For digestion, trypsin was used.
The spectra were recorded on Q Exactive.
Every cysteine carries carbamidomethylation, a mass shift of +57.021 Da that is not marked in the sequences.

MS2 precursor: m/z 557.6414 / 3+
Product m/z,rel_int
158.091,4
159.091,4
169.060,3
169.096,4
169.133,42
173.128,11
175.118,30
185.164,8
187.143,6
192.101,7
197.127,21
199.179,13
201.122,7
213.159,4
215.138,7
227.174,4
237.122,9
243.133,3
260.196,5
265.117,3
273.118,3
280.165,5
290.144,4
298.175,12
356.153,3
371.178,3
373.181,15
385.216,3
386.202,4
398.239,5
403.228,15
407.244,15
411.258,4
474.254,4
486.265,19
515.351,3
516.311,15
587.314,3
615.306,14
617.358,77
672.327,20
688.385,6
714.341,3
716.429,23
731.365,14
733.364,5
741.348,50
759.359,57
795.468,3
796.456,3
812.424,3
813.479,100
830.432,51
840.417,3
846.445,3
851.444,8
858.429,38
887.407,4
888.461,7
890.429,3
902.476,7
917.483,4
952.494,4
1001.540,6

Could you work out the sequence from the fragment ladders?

The precursor m/z of 557.6414 at charge 3+ translates to a neutral mass of 1669.902 Da.

Stepping through the y ions from the C-terminus, beginning from water plus a proton (19.018):
y1 175.118: +156.100 = R
y2 290.144: +115.026 = D
y3 403.228: +113.084 = L/I
y4 516.311: +113.083 = L/I
y5 617.358: +101.047 = T
y6 716.429: +99.071 = V
y7 813.479: +97.050 = P
The whole peptide (MH+) lies 857.43 above the last y ion, matching an unresolved gap

b ladder, starting at 1.007 for a proton, read from the N-terminus:
b? 373.181: +372.174 = a mass that would fit W + W
b? 486.265: +113.084 = L/I
b? 615.306: +129.041 = E
b? 672.327: +57.021 = G
b? 759.359: +87.032 = S
b? 858.429: +99.070 = V

So far the sequence reads [gap 372.174]LEGSVPVTLLDR, with masses in place of the unread parts. L stands for leucine or isoleucine, which have the same mass.

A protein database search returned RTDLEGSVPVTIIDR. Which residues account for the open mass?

Gap 372.174 -> RTD (372.176)
Total: 1669.900 Da calculated, 1669.902 Da from the precursor.

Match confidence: very strong
Annotation:
175.12	y1
290.14	y2
403.23	y3
516.31	y4
617.36	y5
716.43	y6
813.48	y7
407.24	y7^2
373.18	b3
486.27	b4
615.31	b5
672.33	b6
759.36	b7
858.43	b8
158.09	y1-NH3
273.12	y2-NH3
385.22	y3-H2O
386.20	y3-NH3
795.47	y7-H2O
796.46	y7-NH3
398.24	y7-H2O^2
356.15	b3-NH3
741.35	b7-H2O
371.18	b7-H2O^2
840.42	b8-H2O
587.31	a5
731.37	a7
830.43	a8
169.13	internal VP-CO
173.13	internal VT-CO
187.14	internal TI-CO
197.13	internal VP
199.18	internal II-CO
201.12	internal VT
215.14	internal TI
227.17	internal II
243.13	internal LE
280.17	internal PVT-H2O
298.18	internal PVT
411.26	internal PVTI